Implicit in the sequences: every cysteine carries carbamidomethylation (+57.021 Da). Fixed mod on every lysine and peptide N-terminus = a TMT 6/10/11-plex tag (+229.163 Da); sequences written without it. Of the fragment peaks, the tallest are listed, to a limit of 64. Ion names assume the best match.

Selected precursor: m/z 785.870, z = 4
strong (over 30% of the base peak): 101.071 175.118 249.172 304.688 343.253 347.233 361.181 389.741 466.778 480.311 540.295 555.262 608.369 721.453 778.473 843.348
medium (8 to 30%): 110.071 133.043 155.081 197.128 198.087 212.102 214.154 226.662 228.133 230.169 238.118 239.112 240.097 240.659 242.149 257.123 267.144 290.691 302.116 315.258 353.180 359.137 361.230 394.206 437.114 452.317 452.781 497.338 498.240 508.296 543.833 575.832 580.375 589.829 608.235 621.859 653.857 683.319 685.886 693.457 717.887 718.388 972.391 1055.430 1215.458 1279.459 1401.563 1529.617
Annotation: 175.12 -> y_1, 361.18 -> y_3, 498.24 -> y_4, 555.26 -> y_5, 683.32 -> y_6, 843.35 -> y_7, 972.39 -> y_8, 1279.46 -> y_10, 343.25 -> b_1, 480.31 -> b_2, 240.66 -> b_2(2+), 608.37 -> b_3, 304.69 -> b_3(2+), 721.45 -> b_4, 361.23 -> b_4(2+), 778.47 -> b_5, 389.74 -> b_5(2+), 466.78 -> b_7(2+), 540.30 -> b_8(2+), 589.83 -> b_9(2+), 653.86 -> b_10(2+), 717.89 -> b_11(2+), 1055.43 -> y_9-CH4SO, 1215.46 -> y_10-CH4SO, 1401.56 -> y_12-CH4SO, 1529.62 -> y_13-CH4SO, 315.26 -> a_1, 452.32 -> a_2, 580.38 -> a_3, 693.46 -> a_4, 155.08 -> internal-GP, 212.10 -> internal-GPG, 214.15 -> internal-QI-CO, 228.13 -> internal-VQ, 242.15 -> internal-QI, 257.12 -> internal-QQ, 302.12 -> internal-PGM(ox), 359.14 -> internal-GPGM(ox), 437.11 -> internal-CM(ox)E, 101.07 -> imm Q, 110.07 -> imm H, 133.04 -> imm C(cam), 230.17 -> cleaved tag, 718.39 -> b_11(2+) iso1
Plausible peptides:
1) IHQIGPGM(ox)VQQIQSVCM(ox)ECQGHGER	99%
Chemical formula: C125[13C]4H211N40[15N]O42S4 | Backbone bonds with an ion: 18 of 24 | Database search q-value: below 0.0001 | Observed mass: 3139.451 Da | Residues the ladder does not order: P6-G7, I12-V15, C16-M17, G23-E24

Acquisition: Species sampled: Mus musculus. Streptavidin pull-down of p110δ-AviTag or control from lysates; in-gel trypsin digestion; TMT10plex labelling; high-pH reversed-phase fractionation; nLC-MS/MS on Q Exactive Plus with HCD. Recorded for this sample: material: CD4+ T cell blasts; extract: streptavidin affinity purification; mixed: p110δ-AviTag vs control pull-down, unstimulated vs TCR-stimulated. Proteins were digested with trypsin. Peptides were fragmented with HCD and the spectra were recorded on Q Exactive Plus.